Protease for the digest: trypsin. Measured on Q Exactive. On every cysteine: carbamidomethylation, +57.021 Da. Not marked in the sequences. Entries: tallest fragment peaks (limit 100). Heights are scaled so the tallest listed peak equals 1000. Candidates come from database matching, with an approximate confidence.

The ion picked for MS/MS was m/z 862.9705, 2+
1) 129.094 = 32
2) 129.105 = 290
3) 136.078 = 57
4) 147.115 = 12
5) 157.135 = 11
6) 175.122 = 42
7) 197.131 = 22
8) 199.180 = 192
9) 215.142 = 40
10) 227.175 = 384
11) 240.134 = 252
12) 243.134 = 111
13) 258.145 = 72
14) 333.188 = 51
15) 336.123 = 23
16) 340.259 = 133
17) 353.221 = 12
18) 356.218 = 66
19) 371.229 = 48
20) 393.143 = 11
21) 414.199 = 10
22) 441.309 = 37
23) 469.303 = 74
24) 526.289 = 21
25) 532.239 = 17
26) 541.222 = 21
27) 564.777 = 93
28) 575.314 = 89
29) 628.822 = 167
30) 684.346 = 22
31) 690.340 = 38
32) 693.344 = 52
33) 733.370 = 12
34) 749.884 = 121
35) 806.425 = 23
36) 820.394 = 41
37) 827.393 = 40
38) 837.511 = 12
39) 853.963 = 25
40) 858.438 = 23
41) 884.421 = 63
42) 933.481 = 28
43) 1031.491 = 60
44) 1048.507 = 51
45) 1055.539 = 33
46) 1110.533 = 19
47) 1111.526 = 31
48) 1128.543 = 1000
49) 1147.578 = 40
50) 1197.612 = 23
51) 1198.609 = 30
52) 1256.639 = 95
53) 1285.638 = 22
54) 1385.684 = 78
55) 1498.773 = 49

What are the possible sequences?
1. LIIEKPFGHDLESAR (0.99)

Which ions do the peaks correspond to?
199.180 (a2) | 227.175 (b2) | 240.134 (int. EK-H2O) | 243.134 (int. IE) | 258.145 (int. EK) | 333.188 (y3) | 340.259 (b3) | 353.221 (int. IEK-H2O) | 356.218 (int. IIE) | 371.229 (int. IEK) | 414.199 (y7++) | 441.309 (a4) | 469.303 (b4) | 564.777 (y10++) | 575.314 (y5) | 628.822 (y11++) | 690.340 (y6) | 693.344 (y12++) | 749.884 (y13++) | 806.425 (y14++) | 827.393 (y7) | 853.963 (parent-H2O++) | 884.421 (y8) | 1031.491 (y9) | 1110.533 (y10-H2O) | 1111.526 (y10-NH3) | 1128.543 (y10) | 1256.639 (y11) | 1385.684 (y12) | 1498.773 (y13)

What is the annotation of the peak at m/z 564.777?
The identity of the m/z 564.777 peak is y10++: the last 10 residues (PFGHDLESAR), charge 2+.

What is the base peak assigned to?
m/z 1128.543 represents y10, namely the last 10 residues (PFGHDLESAR), charge 1+.

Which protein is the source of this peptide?
Glucose-6-phosphate 1-dehydrogenase (zwf, Q1DDQ9), residues 176 to 190.